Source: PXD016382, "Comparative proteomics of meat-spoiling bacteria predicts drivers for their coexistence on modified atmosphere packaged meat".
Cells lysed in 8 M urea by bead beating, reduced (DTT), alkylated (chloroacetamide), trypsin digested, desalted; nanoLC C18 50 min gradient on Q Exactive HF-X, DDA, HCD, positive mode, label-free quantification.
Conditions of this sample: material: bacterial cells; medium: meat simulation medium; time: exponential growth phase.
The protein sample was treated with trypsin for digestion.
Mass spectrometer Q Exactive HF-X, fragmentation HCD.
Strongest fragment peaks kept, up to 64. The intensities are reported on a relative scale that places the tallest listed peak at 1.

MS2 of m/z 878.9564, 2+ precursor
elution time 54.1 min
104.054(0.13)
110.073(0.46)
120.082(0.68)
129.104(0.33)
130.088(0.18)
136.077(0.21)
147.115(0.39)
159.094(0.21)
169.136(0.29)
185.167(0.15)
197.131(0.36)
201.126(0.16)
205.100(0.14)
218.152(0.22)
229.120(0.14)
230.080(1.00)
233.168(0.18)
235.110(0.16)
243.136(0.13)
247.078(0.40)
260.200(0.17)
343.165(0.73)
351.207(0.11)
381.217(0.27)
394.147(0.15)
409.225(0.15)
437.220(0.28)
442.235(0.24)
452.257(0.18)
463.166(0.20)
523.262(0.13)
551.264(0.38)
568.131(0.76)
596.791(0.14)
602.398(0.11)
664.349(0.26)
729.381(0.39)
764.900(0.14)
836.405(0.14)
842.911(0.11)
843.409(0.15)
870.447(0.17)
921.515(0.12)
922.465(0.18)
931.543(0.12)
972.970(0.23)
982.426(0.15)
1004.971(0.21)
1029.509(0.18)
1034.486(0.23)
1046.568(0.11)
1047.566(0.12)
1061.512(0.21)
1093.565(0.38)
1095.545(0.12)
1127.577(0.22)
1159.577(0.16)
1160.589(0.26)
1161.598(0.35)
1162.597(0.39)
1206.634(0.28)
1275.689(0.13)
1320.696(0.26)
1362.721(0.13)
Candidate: DLAHNIGDLDQLAYAK [0.99]
Elemental formula: C77H121N21O26
Theoretical neutral mass: 1755.8792 Da
Error: +10.9 ppm
Intensity explained: 34%
Bonds covered: 11 of 15
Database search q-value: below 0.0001
Measured neutral mass: 1755.898 Da
Order not shown by the fragments: D1-L2, G7-D8, L9-Q11
Annotated peaks: 110.073 (H immonium) | 129.104 (y1-H2O) | 130.088 (y1-NH3) | 136.077 (Y immonium) | 147.115 (y1) | 201.126 (a2) | 218.152 (y2) | 229.120 (b2) | 381.217 (y3) | 409.225 (a4) | 437.220 (b4) | 452.257 (y4) | 551.264 (b5) | 596.791 (b11²⁺) | 664.349 (b6) | 729.381 (y13²⁺) | 764.900 (y14²⁺) | 836.405 (b8) | 870.447 (p-NH3²⁺) | 921.515 (y8) | 1093.565 (y10) | 1320.696 (y12)